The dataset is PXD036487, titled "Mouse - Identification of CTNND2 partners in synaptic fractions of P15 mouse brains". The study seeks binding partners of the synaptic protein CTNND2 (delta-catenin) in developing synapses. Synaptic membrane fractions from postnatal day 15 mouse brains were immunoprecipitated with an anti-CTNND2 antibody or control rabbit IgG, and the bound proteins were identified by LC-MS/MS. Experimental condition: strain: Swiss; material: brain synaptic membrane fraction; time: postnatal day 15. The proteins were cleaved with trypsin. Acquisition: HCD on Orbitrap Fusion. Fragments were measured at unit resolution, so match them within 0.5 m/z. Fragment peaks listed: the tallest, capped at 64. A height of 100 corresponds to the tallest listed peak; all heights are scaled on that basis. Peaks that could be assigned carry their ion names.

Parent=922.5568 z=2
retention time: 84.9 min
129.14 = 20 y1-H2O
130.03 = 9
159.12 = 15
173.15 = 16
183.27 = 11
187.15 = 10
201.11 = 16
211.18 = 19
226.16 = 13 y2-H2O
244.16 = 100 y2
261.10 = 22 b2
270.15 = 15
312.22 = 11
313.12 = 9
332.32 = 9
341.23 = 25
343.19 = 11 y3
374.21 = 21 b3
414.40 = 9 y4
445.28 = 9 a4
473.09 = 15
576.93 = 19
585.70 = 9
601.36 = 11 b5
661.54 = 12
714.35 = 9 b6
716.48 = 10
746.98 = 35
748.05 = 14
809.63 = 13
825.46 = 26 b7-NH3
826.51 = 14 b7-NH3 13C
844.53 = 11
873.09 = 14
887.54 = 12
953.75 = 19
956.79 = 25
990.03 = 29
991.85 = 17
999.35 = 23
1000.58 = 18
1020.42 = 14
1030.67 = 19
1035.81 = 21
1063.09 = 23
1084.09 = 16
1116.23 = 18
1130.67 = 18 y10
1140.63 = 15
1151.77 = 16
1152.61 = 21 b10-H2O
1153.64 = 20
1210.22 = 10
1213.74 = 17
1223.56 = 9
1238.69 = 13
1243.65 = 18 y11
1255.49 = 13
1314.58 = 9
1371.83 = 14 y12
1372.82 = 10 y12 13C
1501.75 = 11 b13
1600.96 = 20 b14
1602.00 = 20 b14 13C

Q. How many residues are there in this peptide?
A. It has 16 residues.

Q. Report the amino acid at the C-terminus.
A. Lysine (K).

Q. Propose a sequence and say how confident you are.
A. LFLVQLQEKALFAVPK
Assignment confidence: almost certain

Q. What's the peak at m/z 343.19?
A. mz=343.19; ion=y3; description=the last 3 residues (VPK), charge 1+

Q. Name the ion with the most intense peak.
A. The peak at m/z 244.16 comes from y2, that is, the last 2 residues (PK), charge 1+.